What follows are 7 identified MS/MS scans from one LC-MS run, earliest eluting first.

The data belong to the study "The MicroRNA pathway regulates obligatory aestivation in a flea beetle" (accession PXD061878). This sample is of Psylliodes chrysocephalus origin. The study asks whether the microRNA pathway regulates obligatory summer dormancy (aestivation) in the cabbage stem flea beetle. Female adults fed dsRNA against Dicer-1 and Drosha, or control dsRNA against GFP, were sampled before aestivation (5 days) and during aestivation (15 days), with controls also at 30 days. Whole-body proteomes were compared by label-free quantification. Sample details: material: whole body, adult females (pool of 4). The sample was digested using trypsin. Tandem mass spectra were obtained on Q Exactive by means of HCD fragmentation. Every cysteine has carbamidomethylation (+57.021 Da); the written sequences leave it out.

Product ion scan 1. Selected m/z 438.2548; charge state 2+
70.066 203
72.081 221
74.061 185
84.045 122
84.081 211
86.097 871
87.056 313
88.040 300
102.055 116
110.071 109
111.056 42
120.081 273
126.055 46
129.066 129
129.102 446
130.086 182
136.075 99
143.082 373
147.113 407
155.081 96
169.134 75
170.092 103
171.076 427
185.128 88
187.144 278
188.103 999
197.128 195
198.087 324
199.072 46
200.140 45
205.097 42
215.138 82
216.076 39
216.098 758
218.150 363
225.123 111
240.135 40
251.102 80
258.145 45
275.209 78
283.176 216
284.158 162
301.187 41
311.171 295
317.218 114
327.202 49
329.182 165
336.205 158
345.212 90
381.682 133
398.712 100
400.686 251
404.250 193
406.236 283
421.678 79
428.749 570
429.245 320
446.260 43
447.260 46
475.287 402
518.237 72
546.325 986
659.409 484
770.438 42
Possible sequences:
* NTLAASVAK selected as M+1: 99%
Peak labels: 72.081 immonium V; 74.061 immonium T; 84.081 immonium K-17; 86.097 immonium L/I; 87.056 a1; 129.102 y1-18; 130.086 y1-17; 143.082 internal-AA; 147.113 y1; 185.128 internal-LA; 187.144 internal-TL-28; 188.103 a2; 197.128 internal-TL-18; 198.087 b2-18; 199.072 b2-17; 200.140 y2-18; 215.138 internal-TL; 216.098 b2; 218.150 y2; 240.135 internal-ASV-18; 258.145 internal-ASV; 301.187 a3; 311.171 b3-18; 317.218 y3; 329.182 b3; 404.250 y4; 428.749 precursor-18^2; 475.287 y5; 546.325 y6; 659.409 y7

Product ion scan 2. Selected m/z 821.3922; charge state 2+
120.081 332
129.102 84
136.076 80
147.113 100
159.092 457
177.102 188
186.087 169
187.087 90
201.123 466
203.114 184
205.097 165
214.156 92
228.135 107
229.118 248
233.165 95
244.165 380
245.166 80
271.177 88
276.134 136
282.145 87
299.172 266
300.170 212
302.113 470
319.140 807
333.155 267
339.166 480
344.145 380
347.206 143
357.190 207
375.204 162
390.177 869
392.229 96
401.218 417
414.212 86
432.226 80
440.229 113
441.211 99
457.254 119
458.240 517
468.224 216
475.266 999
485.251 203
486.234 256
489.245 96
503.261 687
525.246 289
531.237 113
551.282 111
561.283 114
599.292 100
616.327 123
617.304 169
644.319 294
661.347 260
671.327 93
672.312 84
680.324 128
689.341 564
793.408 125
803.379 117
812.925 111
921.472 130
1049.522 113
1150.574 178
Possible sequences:
* DLDFTQQIESGYPK selected as M+1: 99%
Peak labels: 120.081 immonium F; 129.102 y1-18; 136.076 immonium Y; 147.113 y1; 201.123 a2; 229.118 b2; 244.165 y2; 344.145 b3; 551.282 y5; 680.324 y6; 793.408 y7; 921.472 y8; 1049.522 y9; 1150.574 y10

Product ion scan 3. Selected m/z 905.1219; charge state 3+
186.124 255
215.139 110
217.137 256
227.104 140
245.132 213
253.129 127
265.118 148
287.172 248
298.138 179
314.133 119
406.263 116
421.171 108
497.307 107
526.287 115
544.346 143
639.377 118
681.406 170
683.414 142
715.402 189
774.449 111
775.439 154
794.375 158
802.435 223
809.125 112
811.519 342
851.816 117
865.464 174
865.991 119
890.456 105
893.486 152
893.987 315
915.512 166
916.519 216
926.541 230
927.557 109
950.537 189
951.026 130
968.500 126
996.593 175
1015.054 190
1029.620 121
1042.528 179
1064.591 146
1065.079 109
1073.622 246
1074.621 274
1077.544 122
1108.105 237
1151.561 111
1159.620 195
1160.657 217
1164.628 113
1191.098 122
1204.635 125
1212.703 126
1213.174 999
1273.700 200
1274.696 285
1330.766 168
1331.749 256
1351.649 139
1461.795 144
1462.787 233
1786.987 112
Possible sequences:
* LMSPEAFAEYNGELYTTLHGGVIAK selected as M+2: 85%
* other: 15%
Peak labels: 217.137 a2; 245.132 b2; 544.346 y6; 681.406 y7; 968.500 y18^2; 996.593 y10; 1077.544 y20^2

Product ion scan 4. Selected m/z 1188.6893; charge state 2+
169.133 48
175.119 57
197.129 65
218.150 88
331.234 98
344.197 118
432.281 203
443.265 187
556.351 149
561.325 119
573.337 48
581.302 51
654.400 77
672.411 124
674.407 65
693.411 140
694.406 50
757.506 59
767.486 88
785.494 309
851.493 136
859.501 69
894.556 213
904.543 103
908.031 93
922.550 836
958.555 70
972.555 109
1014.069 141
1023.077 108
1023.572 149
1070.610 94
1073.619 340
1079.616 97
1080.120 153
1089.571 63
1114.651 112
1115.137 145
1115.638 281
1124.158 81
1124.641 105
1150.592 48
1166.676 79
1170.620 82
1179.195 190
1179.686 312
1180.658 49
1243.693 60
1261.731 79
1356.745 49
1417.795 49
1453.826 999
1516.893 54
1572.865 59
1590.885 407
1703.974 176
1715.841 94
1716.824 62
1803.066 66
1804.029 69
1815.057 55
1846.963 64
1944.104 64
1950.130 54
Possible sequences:
* KTPVFVLHPIEGVVNALETLAK selected as M+1: 99%
Peak labels: 169.133 internal-PV-28; 197.129 internal-PV; 218.150 y2; 331.234 y3; 344.197 internal-PVF; 432.281 y4; 443.265 internal-PVFV; 556.351 internal-PVFVL; 561.325 y5; 573.337 b5; 654.400 b6-18; 672.411 b6; 674.407 y6; 693.411 internal-PVFVLH; 767.486 b7-18; 785.494 b7; 851.493 b16^2; 859.501 y8; 894.556 a8; 904.543 b8-18; 908.031 b17^2; 922.550 b8; 958.555 y9; 972.555 b18^2; 1014.069 b19-18^2; 1023.077 b19^2; 1023.572 b19^2 M+1; 1070.610 b20-18^2; 1073.619 y20^2; 1079.616 b20^2; 1080.120 b20^2 M+1; 1114.651 y11; 1115.137 b21^2; 1115.638 y21-17^2; 1124.158 y21^2; 1179.195 precursor-18^2; 1179.686 precursor-17^2; 1243.693 y12; 1261.731 b11; 1453.826 y14; 1516.893 b14; 1572.865 y15-18; 1590.885 y15; 1703.974 y16; 1815.057 b17; 1944.104 b18; 1950.130 y18

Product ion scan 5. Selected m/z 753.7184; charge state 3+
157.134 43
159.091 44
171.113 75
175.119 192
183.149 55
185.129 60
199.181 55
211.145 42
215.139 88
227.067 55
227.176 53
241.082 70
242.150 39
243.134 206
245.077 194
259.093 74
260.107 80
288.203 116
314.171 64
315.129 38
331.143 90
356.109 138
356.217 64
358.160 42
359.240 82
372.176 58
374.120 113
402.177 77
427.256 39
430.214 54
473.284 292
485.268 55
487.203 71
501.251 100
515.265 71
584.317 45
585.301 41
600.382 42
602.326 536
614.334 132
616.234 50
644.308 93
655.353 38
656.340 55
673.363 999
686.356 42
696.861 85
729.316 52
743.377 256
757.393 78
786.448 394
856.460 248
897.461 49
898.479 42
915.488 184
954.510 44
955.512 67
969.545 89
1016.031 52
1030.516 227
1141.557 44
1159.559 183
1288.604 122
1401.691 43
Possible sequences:
* VAMQALEILEEDELAENALR selected as M+2: 99%
Peak labels: 157.134 internal-AL-28; 171.113 b2; 175.119 y1; 185.129 internal-AL; 199.181 internal-IL-28; 215.139 internal-LE-28; 227.067 internal-ED-18; 227.176 internal-IL; 241.082 internal-EE-18; 243.134 internal-LE; 245.077 internal-ED; 259.093 internal-EE; 260.107 internal-MQ; 288.203 y2; 314.171 internal-ALE; 315.129 internal-AEN; 331.143 internal-AMQ; 356.109 internal-EED-18; 356.217 internal-LEI; 358.160 internal-DEL; 359.240 y3; 372.176 internal-LEE; 374.120 internal-EED; 427.256 internal-ALEI; 430.214 b4; 473.284 y4; 487.203 internal-LEED; 501.251 b5; 584.317 y5-18; 585.301 y5-17; 602.326 y5; 614.334 b6; 655.353 y6-18; 656.340 y6-17; 673.363 y6; 743.377 b7; 786.448 y7; 856.460 b8; 915.488 y8; 969.545 b9; 1030.516 y9; 1141.557 y10-18; 1159.559 y10; 1288.604 y11; 1401.691 y12

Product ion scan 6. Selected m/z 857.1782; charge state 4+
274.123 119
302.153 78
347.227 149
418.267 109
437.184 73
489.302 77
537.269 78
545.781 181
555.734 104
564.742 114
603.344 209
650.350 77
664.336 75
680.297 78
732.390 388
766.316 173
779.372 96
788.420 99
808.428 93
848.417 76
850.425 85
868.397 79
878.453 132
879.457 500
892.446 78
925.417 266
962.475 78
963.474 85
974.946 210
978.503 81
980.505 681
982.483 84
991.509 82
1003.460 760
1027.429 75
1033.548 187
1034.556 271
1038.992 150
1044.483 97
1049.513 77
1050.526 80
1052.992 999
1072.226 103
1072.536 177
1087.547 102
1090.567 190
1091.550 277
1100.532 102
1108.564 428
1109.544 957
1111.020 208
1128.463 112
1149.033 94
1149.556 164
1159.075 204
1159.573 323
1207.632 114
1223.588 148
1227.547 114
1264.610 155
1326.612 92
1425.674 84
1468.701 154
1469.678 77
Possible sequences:
* RMESFDFNTVVVDGHDVGVLVQTFENAATVK selected as M+1: 99%
Peak labels: 347.227 y3; 418.267 y4; 489.302 y5; 545.781 y10-18^2; 555.734 b9-18^2; 564.742 b9^2; 603.344 y6; 732.390 y7; 766.316 b6; 879.457 y8; 925.417 b16^2; 963.474 y9-17; 974.946 b17^2; 980.505 y9; 991.509 y19-18^2; 1003.460 b18^2; 1027.429 b8; 1044.483 b19-17^2; 1052.992 b19^2; 1090.567 y10-18; 1091.550 y10-17; 1100.532 b20-18^2; 1108.564 y10; 1109.544 b20^2; 1128.463 b9; 1159.075 b21^2; 1159.573 b21^2 M+1; 1207.632 y11; 1227.547 b10; 1264.610 b23-18^2; 1326.612 b11; 1425.674 b12; 1468.701 b26^2

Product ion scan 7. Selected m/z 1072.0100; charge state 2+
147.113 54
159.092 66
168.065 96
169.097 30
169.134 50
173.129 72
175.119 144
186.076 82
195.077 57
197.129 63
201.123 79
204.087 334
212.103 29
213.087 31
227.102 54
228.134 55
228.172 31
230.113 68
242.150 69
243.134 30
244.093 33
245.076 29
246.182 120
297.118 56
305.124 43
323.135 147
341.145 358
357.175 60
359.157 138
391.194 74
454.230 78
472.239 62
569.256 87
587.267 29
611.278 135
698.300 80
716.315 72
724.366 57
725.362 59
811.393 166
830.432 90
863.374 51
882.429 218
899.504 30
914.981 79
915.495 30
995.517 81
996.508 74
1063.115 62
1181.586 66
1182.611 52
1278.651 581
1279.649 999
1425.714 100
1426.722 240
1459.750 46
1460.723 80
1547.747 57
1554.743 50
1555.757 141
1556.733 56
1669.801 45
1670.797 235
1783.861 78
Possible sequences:
* ETQLDEFPWLASLGYTDR selected as M+2: 90%
Peak labels: 159.092 immonium W; 173.129 internal-SL-28; 175.119 y1; 201.123 internal-SL; 212.103 internal-TQ-18; 213.087 b2-18; 230.113 internal-TQ; 242.150 internal-QL; 245.076 internal-DE; 341.145 b3-18; 357.175 internal-QLD; 359.157 b3; 391.194 y3; 454.230 b4-18; 472.239 b4; 569.256 b5-18; 587.267 b5; 611.278 y5; 698.300 b6-18; 716.315 b6; 724.366 y6; 811.393 y7; 863.374 b7; 882.429 y8; 995.517 y9; 1181.586 y10; 1278.651 y11; 1279.649 y11 M+1; 1425.714 y12; 1426.722 y12 M+1; 1554.743 y13; 1555.757 y13 M+1; 1669.801 y14; 1670.797 y14 M+1